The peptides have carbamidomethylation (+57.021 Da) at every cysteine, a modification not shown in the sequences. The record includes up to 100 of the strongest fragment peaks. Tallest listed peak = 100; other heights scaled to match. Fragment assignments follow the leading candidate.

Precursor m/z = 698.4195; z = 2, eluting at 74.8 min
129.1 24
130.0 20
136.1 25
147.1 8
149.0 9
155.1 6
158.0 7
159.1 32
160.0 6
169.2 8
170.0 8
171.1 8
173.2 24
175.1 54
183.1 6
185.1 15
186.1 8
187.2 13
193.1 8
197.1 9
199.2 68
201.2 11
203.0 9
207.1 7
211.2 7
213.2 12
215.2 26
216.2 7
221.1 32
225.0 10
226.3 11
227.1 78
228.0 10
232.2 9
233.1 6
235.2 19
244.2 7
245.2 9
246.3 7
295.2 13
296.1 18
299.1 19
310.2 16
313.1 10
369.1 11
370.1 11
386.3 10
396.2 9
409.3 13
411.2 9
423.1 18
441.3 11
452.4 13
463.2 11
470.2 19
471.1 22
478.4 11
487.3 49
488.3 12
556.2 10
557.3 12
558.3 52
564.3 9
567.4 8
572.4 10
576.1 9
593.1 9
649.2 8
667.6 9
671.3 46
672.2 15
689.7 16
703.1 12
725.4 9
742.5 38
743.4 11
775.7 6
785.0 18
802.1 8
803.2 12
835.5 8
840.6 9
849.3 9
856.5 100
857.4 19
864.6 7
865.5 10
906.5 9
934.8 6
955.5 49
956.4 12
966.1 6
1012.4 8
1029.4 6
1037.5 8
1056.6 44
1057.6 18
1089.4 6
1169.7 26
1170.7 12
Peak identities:
175.1 y(1) +R
487.3 y(4) +PQS
558.3 y(5) +A
671.3 y(6) +L
742.5 y(7) +A
856.5 y(8) +N
955.5 y(9) +V
478.4 y(9) 2+
1056.6 y(10) +T
1169.7 y(11) +L
227.1 b(2) +LL
441.3 b(4) +LT
158.0 y(1)-NH3
244.2 y(2)-H2O
245.2 y(2)-NH3
470.2 y(4)-NH3
199.2 a(2)
725.4 b(7) or y(7)-NH3
689.7 precursor-H2O 2+
488.3 y(4) isotope
672.2 y(6) isotope
743.4 y(7) isotope
857.4 y(8) isotope
956.4 y(9) isotope
1057.6 y(10) isotope
1170.7 y(11) isotope
Best candidate: LLLTVNALAPQSR
Confidence in the match: 99%
Alternatives: none
Modifications: none
Theoretical neutral mass: 1394.8245 Da
Explained intensity: 48%
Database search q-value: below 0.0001
Protein's organism: Mycolicibacterium smegmatis
Neutral mass: 1394.824 Da

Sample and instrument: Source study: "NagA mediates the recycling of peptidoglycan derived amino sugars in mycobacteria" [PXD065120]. Sample from Mycolicibacterium smegmatis. The sample: material: whole cells; medium: Middlebrook 7H9; time: mid-exponential phase (OD600 0.8); genotype: nagA deletion mutant. Protein cleavage by trypsin. Spectra from Orbitrap Fusion. Fragments were measured at unit resolution, so match them within 0.5 m/z.